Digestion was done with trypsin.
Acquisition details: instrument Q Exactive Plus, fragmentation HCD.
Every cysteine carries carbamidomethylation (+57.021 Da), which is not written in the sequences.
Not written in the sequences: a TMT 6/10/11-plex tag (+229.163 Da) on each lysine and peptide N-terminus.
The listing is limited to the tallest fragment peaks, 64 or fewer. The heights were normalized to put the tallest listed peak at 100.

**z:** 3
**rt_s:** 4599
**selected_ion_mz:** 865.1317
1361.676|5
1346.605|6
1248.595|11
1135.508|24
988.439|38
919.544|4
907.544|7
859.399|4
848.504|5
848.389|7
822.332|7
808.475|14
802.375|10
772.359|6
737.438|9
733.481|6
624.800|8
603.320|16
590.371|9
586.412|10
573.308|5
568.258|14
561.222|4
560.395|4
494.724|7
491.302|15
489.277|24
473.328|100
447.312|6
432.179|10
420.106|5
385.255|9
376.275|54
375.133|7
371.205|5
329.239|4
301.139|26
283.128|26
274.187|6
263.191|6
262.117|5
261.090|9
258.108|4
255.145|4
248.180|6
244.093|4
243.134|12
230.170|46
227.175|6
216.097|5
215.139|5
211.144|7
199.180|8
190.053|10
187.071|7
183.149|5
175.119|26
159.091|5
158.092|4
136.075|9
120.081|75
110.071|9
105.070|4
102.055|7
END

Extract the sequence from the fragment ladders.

The precursor ion at m/z 865.1317 carries charge 3+, so its neutral mass is 2592.373 Da.

y ions: C-terminus first, starting mass water plus a proton (19.018):
y1 376.275: +357.257 = K(+229.16)
y2 473.328: +97.053 = P
y3 586.412: +113.084 = L/I
y4 733.481: +147.069 = F
y5 848.504: +115.023 = D
y6 919.544: +71.040 = A
Beyond the last y ion, up to the whole peptide (MH+): 1673.84 = a stretch that the mass alone does not identify

b series, read from the N-terminus, beginning at a proton (1.007):
b1 329.239: +328.232 = V with the terminal +229.16
b3 573.308: +244.069 = a gap (could be D + E, or M(+15.99) + P, in either order)
b5 802.375: +229.067 = a gap (could be D + N, in either order)
b6 859.399: +57.024 = G
b7 988.439: +129.040 = E
b8 1135.508: +147.069 = F
b9 1248.595: +113.087 = L/I
b10 1361.676: +113.081 = L/I

From b 1361.676, y 919.544 and the neutral mass: 313.17 = a stretch that the mass alone does not identify

Reading, N- to C-terminus: V<gap 244.069><gap 229.067>GEFLL<gap 313.17>ADFLPK (unresolved stretches are given as masses). I and L are not distinguished.

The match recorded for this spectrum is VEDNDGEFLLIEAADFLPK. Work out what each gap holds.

- ED: calculated 244.070, observed 244.069
- ND: calculated 229.070, observed 229.067
- IEA: calculated 313.164, observed 313.17
Whole peptide: calculated 2592.373 Da, measured 2592.373.

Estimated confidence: 0.99
Interpreted peaks: 376.275 = y1, 473.328 = y2, 586.412 = y3, 733.481 = y4, 848.504 = y5, 919.544 = y6, 329.239 = b1, 573.308 = b3, 802.375 = b5, 859.399 = b6, 988.439 = b7, 1135.508 = b8, 1248.595 = b9, 1361.676 = b10, 183.149 = LP-CO internal, 187.071 = GE internal, 199.180 = LL-CO internal, 211.144 = LP internal, 215.139 = IE-CO internal, 227.175 = LL internal, 243.134 = IE internal, 258.108 = AAD internal, 102.055 = imm(E), 120.081 = imm(F), 230.170 = tag ion